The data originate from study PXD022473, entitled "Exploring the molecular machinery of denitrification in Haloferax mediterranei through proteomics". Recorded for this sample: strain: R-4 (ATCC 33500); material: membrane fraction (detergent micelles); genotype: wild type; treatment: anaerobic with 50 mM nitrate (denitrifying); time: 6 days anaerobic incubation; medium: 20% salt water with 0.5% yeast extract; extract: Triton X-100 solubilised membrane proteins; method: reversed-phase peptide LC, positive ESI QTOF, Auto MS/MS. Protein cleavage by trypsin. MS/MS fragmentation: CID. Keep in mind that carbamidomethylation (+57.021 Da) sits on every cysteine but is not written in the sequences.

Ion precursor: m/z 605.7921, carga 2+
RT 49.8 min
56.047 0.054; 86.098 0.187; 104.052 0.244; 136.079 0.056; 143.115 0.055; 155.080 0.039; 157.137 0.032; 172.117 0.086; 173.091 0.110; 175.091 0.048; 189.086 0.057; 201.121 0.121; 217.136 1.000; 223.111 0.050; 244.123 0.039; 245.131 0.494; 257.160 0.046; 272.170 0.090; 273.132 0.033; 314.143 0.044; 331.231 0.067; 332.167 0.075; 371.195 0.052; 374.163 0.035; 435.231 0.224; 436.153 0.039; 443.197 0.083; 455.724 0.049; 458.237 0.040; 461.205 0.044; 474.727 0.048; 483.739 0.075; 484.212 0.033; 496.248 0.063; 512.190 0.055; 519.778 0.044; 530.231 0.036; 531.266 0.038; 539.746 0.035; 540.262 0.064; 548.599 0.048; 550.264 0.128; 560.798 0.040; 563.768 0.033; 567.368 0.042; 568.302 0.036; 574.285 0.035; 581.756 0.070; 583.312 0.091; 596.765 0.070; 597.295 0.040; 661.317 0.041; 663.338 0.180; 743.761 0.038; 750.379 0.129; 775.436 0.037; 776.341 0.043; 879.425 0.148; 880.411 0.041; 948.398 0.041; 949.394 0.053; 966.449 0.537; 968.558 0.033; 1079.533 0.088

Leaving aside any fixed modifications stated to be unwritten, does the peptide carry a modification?
No modifications to list.

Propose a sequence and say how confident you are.
#1 MLSESIDYPR (prob. 0.99)

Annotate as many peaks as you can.
- immonium L/I, 86.10
- immonium M, 104.05
- LS internal, 201.12
- a2, 217.14
- b2, 245.13
- y2, 272.17
- b3, 332.17
- y3, 435.23
- b4-18, 443.20
- b4, 461.21
- y8-18^2, 474.73
- y8^2, 483.74
- b5-18, 530.23
- y9-18^2, 531.27
- y9^2, 540.26
- y4, 550.26
- b6, 661.32
- y5, 663.34
- y6, 750.38
- b7, 776.34
- y7, 879.43
- y8, 966.45
- y9, 1079.53

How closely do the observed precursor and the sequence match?
theoretical_mz=605.7923; error=-0.3 ppm.